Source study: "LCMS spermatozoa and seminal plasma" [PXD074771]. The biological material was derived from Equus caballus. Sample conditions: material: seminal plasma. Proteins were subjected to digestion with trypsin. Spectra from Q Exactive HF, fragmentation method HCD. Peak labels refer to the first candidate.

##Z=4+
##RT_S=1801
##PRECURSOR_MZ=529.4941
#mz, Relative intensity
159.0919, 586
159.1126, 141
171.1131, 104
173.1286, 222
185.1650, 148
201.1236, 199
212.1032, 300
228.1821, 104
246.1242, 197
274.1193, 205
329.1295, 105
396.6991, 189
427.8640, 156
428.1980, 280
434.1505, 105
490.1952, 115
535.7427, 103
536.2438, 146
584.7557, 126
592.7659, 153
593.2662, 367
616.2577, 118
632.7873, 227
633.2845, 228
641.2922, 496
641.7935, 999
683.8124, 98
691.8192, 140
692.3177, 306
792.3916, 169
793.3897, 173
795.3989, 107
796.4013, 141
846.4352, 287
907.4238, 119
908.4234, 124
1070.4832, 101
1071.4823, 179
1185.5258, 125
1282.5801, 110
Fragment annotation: {"y6": 792.3916, "y6^2": 396.6991, "y7 +D": 907.4238, "y8 +Y": 1070.4832, "y8^2": 535.7427, "y9^2 +N": 592.7659, "y10^2 +P": 641.2922, "y10^3": 427.8640, "y11^2 +T": 691.8192, "b2 +IS": 201.1236, "b5-H2O": 616.2577, "a2": 173.1286, "SWC[Carbamidomethyl] internal": 434.1505, "PNYD internal": 490.1952, "imm W": 159.0919, "y6+i": 793.3897, "y7+i": 908.4234}
Call: ISWC[Carbamidomethyl]SVTPNYDHH[Carbamidomethyl]GAWK
Estimated probability: 20%
Next best: ISWC[Carbamidomethyl]SVTPNYDH[Carbamidomethyl]HGAWK (confidence 15%)
The site of the modification is ambiguous.
Precursor neutral mass: 2113.947 Da